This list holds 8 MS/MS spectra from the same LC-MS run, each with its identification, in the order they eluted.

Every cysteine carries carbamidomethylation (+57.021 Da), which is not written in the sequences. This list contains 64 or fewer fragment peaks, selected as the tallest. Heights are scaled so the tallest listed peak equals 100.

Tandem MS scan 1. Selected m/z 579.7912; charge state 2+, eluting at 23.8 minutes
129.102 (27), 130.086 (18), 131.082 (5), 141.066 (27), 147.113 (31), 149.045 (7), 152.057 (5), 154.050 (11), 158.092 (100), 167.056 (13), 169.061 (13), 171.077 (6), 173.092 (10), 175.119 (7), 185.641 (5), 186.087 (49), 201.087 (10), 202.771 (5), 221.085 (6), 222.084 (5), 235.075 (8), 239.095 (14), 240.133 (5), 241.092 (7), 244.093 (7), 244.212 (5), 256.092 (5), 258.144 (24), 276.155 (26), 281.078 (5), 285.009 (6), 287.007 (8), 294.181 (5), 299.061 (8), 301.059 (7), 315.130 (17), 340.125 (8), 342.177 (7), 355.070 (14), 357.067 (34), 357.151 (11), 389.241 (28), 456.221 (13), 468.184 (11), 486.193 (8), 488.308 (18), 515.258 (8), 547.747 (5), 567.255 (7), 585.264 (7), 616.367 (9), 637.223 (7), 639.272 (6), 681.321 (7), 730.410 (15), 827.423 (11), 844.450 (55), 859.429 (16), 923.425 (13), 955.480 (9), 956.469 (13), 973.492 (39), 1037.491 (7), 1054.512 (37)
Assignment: NAENNQVIEK
P(correct): 99%
Modifications: none
Backbone bonds with an ion: 8 of 9
From protein: Golgi apparatus membrane protein TVP23 homolog (EHI_148020, C4LSX2)
Interpreted peaks:
147.113: y1
276.155: y2
389.241: y3
488.308: y4
616.367: y5
730.410: y6
844.450: y7
973.492: y8
186.087: b2
315.130: b3
129.102: y1-H2O
130.086: y1-NH3
258.144: y2-H2O
827.423: y7-NH3
955.480: y8-H2O
956.469: y8-NH3
169.061: b2-NH3
158.092: a2
173.092: internal AE-CO
201.087: internal AE
244.093: internal EN
342.177: internal NQV
357.151: internal NNQ
456.221: internal NNQV
486.193: internal ENNQ

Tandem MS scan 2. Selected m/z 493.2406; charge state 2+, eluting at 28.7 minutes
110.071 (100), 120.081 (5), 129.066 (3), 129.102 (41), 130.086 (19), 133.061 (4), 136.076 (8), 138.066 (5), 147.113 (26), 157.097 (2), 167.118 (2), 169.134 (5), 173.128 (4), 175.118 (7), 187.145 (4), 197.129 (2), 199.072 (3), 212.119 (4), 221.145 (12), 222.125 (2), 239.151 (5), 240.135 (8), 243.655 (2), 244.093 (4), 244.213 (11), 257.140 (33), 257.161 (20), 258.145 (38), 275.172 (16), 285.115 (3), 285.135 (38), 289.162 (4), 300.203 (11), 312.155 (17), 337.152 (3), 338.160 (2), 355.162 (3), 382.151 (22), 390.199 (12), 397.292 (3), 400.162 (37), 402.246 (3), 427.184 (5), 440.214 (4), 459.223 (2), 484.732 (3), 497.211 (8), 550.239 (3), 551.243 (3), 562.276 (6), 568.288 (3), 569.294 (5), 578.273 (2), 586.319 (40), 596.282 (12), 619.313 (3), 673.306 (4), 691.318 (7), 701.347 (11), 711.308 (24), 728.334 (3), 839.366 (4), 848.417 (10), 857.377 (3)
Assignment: HFDPVDQK
P(correct): 99%
Modifications: none
Backbone bonds with an ion: 7 of 7
From protein: Smr domain-containing protein (EHI_158100, C4M2C9)
Interpreted peaks:
147.113: y1
275.172: y2
390.199: y3
586.319: y5
701.347: y6
848.417: y7
285.135: b2
400.162: b3
497.211: b4
596.282: b5
711.308: b6
839.366: b7
129.102: y1-H2O
130.086: y1-NH3
257.161: y2-H2O
258.145: y2-NH3
569.294: y5-NH3
382.151: b3-H2O
578.273: b5-H2O
257.140: a2
568.288: a5
484.732: p-NH3++
169.134: internal PV-CO
197.129: internal PV
244.093: internal DQ
312.155: internal DPV
427.184: internal DPVD
440.214: internal PVDQ
459.223: internal FDPV
110.071: imm H
120.081: imm F

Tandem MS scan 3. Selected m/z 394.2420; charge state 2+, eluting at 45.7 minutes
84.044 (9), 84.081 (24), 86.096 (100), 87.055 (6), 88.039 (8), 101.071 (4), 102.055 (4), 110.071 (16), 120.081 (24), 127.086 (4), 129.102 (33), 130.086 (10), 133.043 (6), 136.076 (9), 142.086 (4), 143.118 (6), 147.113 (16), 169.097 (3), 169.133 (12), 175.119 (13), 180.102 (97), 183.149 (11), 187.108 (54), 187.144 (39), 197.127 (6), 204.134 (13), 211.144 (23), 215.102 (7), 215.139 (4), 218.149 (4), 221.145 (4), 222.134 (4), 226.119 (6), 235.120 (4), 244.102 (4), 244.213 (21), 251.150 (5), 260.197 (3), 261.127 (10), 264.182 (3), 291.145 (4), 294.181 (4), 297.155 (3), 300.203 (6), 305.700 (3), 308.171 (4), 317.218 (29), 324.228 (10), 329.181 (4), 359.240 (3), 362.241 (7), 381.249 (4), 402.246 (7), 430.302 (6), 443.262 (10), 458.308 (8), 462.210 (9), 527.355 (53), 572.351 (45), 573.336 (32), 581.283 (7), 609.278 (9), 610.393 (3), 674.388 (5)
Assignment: LM(ox)PLLGK
P(correct): 99%
Modifications: oxidation on M2
Backbone bonds with an ion: 6 of 6
From protein: Uncharacterized protein (EHI_064590, B1N382)
Interpreted peaks:
147.113: y1
204.134: y2
317.218: y3
430.302: y4
527.355: y5
264.182: y5++
674.388: y6
261.127: b2
129.102: y1-H2O
130.086: y1-NH3
187.108: y2-NH3
610.393: y6-CH4SO
197.127: b2-CH4SO
294.181: b3-CH4SO
362.241: p-CH4SO++
324.228: internal PLL
381.249: internal PLLG
84.081: imm K-NH3
86.096: imm L/I

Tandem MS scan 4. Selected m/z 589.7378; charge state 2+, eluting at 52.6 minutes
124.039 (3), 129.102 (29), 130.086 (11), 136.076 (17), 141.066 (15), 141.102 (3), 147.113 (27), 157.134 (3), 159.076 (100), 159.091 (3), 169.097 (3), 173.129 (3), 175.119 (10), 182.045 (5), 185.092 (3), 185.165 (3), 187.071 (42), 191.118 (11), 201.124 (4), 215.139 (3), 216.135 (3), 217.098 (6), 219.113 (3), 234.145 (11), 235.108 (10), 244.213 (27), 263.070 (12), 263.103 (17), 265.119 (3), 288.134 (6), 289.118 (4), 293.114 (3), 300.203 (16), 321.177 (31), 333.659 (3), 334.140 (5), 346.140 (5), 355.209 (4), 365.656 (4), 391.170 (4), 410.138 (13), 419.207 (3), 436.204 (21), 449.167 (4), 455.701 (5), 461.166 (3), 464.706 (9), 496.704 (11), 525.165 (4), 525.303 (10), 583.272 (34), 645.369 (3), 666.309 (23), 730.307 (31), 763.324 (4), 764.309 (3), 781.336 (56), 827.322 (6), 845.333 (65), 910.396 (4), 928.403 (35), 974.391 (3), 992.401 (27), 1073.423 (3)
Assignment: DAFDM(ox)FDSSK
P(correct): 99%
Modifications: oxidation on M5
Backbone bonds with an ion: 8 of 9
From protein: Calmodulin, putative (EHI_023500, C4LUQ9)
Interpreted peaks:
147.113: y1
234.145: y2
321.177: y3
436.204: y4
583.272: y5
730.307: y6
365.656: y6++
845.333: y7
992.401: y8
496.704: y8++
187.071: b2
334.140: b3
449.167: b4
129.102: y1-H2O
130.086: y1-NH3
216.135: y2-H2O
666.309: y6-CH4SO
333.659: y6-CH4SO++
781.336: y7-CH4SO
827.322: y7-H2O
928.403: y8-CH4SO
974.391: y8-H2O
464.706: y8-CH4SO++
159.076: a2
191.118: internal AF-CO
219.113: internal AF
235.108: internal FD-CO
263.070: internal DM(ox)
263.103: internal FD
410.138: internal FDM(ox)
525.165: internal DM(ox)FD

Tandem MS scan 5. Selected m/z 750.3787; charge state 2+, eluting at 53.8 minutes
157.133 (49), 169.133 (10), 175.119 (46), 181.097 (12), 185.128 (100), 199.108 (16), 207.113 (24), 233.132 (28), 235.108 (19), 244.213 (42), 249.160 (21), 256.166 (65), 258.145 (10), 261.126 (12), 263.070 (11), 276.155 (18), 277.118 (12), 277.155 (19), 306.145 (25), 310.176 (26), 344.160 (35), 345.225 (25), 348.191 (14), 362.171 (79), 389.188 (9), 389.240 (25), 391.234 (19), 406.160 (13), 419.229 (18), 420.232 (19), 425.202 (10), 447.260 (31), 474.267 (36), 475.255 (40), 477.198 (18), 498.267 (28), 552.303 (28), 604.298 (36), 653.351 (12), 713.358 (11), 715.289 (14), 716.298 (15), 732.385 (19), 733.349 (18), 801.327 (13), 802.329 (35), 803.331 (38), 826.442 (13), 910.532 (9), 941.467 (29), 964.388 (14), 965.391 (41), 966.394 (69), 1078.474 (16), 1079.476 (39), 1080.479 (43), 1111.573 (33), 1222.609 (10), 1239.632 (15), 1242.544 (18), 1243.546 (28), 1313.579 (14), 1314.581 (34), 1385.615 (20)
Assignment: M(ox)IQGIDLSQPPER
P(correct): 90%
Modifications: oxidation on M1
Backbone bonds with an ion: 7 of 12
From protein: SPRY domain protein (EHI_161890, C4M6N2)
Interpreted peaks:
175.119: y1
498.267: y4
713.358: y6
826.442: y7
941.467: y8
1111.573: y10
1239.632: y11
261.126: b2
389.188: b3
1222.609: y11-NH3
233.132: a2

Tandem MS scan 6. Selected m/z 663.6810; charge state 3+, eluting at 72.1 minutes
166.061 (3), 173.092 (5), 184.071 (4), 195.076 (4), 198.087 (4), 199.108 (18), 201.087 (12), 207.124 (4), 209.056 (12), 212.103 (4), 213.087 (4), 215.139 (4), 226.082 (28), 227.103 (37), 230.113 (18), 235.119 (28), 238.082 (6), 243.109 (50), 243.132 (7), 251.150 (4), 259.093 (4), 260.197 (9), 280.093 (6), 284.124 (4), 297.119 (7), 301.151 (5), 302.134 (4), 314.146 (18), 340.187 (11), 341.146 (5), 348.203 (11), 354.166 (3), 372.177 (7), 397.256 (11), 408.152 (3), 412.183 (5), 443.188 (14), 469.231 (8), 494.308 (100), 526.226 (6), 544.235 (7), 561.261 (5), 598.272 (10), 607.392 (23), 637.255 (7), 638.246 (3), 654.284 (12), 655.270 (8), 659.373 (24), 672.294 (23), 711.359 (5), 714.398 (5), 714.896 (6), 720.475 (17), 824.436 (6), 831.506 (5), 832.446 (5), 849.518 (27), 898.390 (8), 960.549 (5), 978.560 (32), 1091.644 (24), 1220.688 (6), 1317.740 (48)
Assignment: NQAETQPELEELLPHIK
P(correct): 99%
Modifications: none
Backbone bonds with an ion: 14 of 16
From protein: 60S acidic ribosomal protein P0 (EHI_090400, B1N2Z3)
Interpreted peaks:
260.197: y2
397.256: y3
494.308: y4
607.392: y5
720.475: y6
849.518: y7
978.560: y8
1091.644: y9
1220.688: y10
1317.740: y11
659.373: y11++
243.109: b2
314.146: b3
443.188: b4
544.235: b5
672.294: b6
898.390: b8
831.506: y7-H2O
960.549: y8-H2O
714.398: y12-H2O++
714.896: y12-NH3++
226.082: b2-NH3
297.119: b3-NH3
526.226: b5-H2O
654.284: b6-H2O
655.270: b6-NH3
173.092: internal AE-CO
199.108: internal PE-CO
201.087: internal AE
207.124: internal PH-CO
212.103: internal TQ-H2O
215.139: internal EL-CO
227.103: internal PE
230.113: internal TQ
235.119: internal PH
243.132: internal EL
251.150: internal HI
259.093: internal EE
284.124: internal AET-H2O
302.134: internal AET
340.187: internal PEL
348.203: internal LPH
354.166: internal ELE-H2O
372.177: internal ELE
469.231: internal PELE
598.272: internal PELEE
711.359: internal PELEEL

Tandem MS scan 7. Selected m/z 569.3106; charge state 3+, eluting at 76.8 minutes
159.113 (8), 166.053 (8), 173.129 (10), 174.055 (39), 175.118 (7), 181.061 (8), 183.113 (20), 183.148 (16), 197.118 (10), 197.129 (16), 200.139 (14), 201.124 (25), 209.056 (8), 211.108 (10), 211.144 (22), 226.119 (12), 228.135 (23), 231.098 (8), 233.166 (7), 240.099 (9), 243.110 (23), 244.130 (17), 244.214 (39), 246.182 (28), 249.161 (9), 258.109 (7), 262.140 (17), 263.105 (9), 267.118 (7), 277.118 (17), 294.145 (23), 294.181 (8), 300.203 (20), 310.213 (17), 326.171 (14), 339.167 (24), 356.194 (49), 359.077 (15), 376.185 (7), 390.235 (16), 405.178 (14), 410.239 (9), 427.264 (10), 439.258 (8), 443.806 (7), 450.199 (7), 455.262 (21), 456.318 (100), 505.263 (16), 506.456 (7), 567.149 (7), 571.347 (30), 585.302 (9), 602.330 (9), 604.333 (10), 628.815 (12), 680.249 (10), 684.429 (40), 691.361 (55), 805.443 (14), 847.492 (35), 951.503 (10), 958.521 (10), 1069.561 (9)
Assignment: LNQVFEQYIDPIVK
P(correct): 99%
Modifications: none
Backbone bonds with an ion: 9 of 13
From protein: Nitrogen fixation protein NifU (EHI_049620, A0A8U0WQ51)
Interpreted peaks:
246.182: y2
456.318: y4
571.347: y5
684.429: y6
847.492: y7
228.135: b2
356.194: b3
455.262: b4
602.330: b5
958.521: y8-NH3
211.108: b2-NH3
339.167: b3-NH3
585.302: b5-NH3
200.139: a2
427.264: a4
310.213: internal PIV
326.171: internal IDP
376.185: internal VFE
405.178: internal FEQ
439.258: internal IDPI

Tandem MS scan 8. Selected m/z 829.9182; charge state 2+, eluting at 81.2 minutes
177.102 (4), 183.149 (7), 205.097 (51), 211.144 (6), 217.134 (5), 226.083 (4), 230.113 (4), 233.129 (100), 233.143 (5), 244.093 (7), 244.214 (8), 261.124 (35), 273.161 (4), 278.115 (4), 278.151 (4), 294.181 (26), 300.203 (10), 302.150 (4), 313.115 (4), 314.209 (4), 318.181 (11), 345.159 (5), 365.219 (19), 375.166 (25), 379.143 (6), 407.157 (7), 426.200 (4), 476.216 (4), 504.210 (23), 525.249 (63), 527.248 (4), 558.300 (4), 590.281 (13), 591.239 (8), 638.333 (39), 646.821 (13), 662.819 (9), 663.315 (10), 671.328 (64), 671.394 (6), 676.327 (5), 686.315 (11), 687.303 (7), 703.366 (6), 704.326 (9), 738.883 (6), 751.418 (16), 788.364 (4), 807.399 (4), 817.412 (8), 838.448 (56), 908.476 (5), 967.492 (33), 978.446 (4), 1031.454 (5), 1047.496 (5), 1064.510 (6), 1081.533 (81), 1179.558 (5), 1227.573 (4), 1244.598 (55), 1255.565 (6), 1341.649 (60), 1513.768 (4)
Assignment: FGLPYNESLICAFK
P(correct): 99%
Modifications: only the fixed ones
Backbone bonds with an ion: 11 of 13
From protein: VASt domain-containing protein (EHI_024350, C4M0I0)
Interpreted peaks:
294.181: y2
365.219: y3
525.249: y4
638.333: y5
751.418: y6
838.448: y7
967.492: y8
1081.533: y9
1244.598: y10
1341.649: y11
671.328: y11++
205.097: b2
318.181: b3
1064.510: y9-NH3
1227.573: y10-NH3
662.819: y11-NH3++
177.102: a2
183.149: internal LP-CO
211.144: internal LP
226.083: internal NE-H2O
233.129: internal PY-CO
244.093: internal NE
261.124: internal PY
278.115: internal YN
314.209: internal SLI
345.159: internal ICA
375.166: internal PYN
379.143: internal CAF
407.157: internal YNE
504.210: internal PYNE
591.239: internal PYNES
704.326: internal PYNESL
663.315: y11-NH3++ isotope

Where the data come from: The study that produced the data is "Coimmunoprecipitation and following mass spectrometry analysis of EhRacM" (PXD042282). The material is from Entamoeba histolytica HM-1:IMSS. The sample: strain: HM-1:IMSS; material: trophozoites; genotype: HA-EhRacM overexpression; treatment: DSP crosslinking; medium: BIS medium; extract: anti-HA co-immunoprecipitation eluate. The protein sample was treated with trypsin for digestion. Instrument = Orbitrap Fusion Lumos.